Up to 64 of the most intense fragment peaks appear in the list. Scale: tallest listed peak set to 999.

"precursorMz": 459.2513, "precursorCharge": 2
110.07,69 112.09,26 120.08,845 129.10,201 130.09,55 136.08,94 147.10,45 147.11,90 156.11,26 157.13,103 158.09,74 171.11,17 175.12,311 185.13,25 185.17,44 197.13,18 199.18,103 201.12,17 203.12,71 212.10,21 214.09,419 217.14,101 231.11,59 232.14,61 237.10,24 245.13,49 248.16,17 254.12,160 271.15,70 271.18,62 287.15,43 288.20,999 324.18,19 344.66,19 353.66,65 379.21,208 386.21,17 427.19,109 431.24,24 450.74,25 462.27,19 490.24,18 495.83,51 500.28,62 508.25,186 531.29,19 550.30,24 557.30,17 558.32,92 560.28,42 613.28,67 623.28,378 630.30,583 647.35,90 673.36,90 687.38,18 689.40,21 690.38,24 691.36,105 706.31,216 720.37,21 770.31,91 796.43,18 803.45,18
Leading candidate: NRFPDLR
Posterior probability: 99%
Modified residues: none; Elemental formula: C40H64N14O11; Precursor error: +0.2 ppm; Intensity explained: 49%; Backbone bonds with an ion: 5 of 6; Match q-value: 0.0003; Protein's organism: Solanum lycopersicum; Residues whose order the peaks leave open: P4-D5
Labelled peaks:
112.09 → imm(R-NH3)
120.08 → imm(F)
158.09 → y1-NH3
175.12 → y1
245.13 → internal FP
254.12 → b2-NH3
271.15 → b2
271.18 → y2-NH3
288.20 → y2
324.18 → y5 2+
386.21 → y3-NH3
450.74 → precursor-NH3 2+
500.28 → y4
613.28 → b5-NH3
630.30 → b5
647.35 → y5
803.45 → y6
Probably co-isolated: FM(+15.99)DEFRG (2+, m/z 459.20): y2 232.14, y3 379.21, y4 508.25, y5 623.28, y6 770.31

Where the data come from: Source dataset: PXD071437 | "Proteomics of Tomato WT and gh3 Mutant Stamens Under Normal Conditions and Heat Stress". Source species: Solanum lycopersicum. The sample: strain: Micro-Tom; material: stamens from 10 mm floral buds. Digestion protease: trypsin. Note that the instrument was Q Exactive.